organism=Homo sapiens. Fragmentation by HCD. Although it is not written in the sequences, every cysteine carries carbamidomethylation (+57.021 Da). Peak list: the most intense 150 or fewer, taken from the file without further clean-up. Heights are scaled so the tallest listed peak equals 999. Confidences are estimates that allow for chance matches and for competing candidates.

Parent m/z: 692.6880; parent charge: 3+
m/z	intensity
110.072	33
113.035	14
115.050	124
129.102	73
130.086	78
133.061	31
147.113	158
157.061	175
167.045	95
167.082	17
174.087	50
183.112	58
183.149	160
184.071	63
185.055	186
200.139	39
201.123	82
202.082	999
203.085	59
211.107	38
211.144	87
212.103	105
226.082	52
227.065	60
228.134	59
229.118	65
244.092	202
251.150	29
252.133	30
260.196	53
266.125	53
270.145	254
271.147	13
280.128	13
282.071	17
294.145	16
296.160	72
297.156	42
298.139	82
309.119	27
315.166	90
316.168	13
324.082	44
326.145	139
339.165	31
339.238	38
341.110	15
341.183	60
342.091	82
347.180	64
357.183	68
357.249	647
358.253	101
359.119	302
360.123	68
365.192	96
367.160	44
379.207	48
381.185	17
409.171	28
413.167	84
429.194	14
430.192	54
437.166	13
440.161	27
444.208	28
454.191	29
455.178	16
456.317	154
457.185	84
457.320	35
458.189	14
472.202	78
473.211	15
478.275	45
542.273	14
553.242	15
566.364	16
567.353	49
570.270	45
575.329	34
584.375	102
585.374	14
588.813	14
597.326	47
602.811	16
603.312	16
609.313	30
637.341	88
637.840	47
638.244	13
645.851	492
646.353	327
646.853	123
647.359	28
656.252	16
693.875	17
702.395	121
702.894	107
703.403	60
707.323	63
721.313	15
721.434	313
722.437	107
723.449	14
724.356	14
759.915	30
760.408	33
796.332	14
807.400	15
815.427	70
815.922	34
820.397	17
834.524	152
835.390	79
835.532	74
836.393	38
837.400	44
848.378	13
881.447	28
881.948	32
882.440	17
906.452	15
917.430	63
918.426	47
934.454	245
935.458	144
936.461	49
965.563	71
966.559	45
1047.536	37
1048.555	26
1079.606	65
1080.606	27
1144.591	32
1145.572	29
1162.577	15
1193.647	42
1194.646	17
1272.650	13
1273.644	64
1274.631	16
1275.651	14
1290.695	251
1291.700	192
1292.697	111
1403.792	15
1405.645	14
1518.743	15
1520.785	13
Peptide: SNLDQDLPNNMIHQVPIK (0.99)
Elemental formula: C89H146N26O29S
Theoretical neutral mass: 2075.0470 Da
Error: -2.3 ppm
Intensity explained: 73%
Bonds covered: 16 of 17
Protein: UDP-glucose:glycoprotein glucosyltransferase 1 (UGGT1, Q9NYU2)
Location: 1449-1466
Measured neutral mass: 2075.042 Da
Order not shown by the fragments: S1-N2
Fragment assignments: {"202.082": "b2", "357.249": "y3", "645.851": "y11++", "646.353": "y11++ isotope", "721.434": "y6", "359.119": "internal-DQD", "1290.695": "y11", "244.092": "internal-DQ", "1291.700": "y11 isotope", "185.055": "b2-NH3", "183.149": "internal-LP-CO", "147.113": "y1", "456.317": "y4", "834.524": "y7", "326.145": "internal-PNN", "646.853": "y11++ 2nd isotope", "702.395": "y12++", "1292.697": "y11 2nd isotope", "702.894": "y12++ isotope", "722.437": "y6 isotope", "212.103": "internal-PN", "584.375": "y5", "358.253": "y3 isotope", "365.192": "internal-HQV", "315.166": "b3", "637.341": "y11-NH3++", "211.144": "internal-LP", "413.167": "b4-NH3", "457.185": "internal-PNNM", "298.139": "b3-NH3", "201.123": "internal-LD-CO", "130.086": "y1-NH3", "472.202": "internal-LDQD", "835.532": "y7 isotope", "129.102": "y1-H2O", "965.563": "y8", "815.427": "y14-NH3++", "360.123": "internal-DQD isotope", "229.118": "internal-LD", "1079.606": "y9", "184.071": "b2-H2O", "707.323": "internal-PNNMIH", "228.134": "internal-NL", "203.085": "b2 isotope", "430.192": "b4", "266.125": "internal-HQ", "260.196": "y2", "174.087": "a2", "567.353": "y5-NH3", "379.207": "internal-IHQ", "597.326": "y10++", "637.840": "y11-NH3++ isotope", "570.270": "internal-PNNMI", "966.559": "y8 isotope", "478.275": "internal-IHQV", "1193.647": "y10", "297.156": "b3-H2O", "200.139": "internal-NL-CO", "339.238": "y3-H2O", "457.320": "y4 isotope", "815.922": "y14-NH3++ isotope", "110.072": "imm H", "881.948": "y15++ isotope", "759.915": "y13++", "251.150": "internal-IH", "647.359": "y11++ 3rd isotope", "881.447": "y15++", "1080.606": "y9 isotope", "1194.646": "y10 isotope", "656.252": "b6-NH3", "1403.792": "y12", "585.374": "y5 isotope", "588.813": "y10-NH3++", "458.189": "internal-PNNM isotope", "316.168": "b3 isotope"}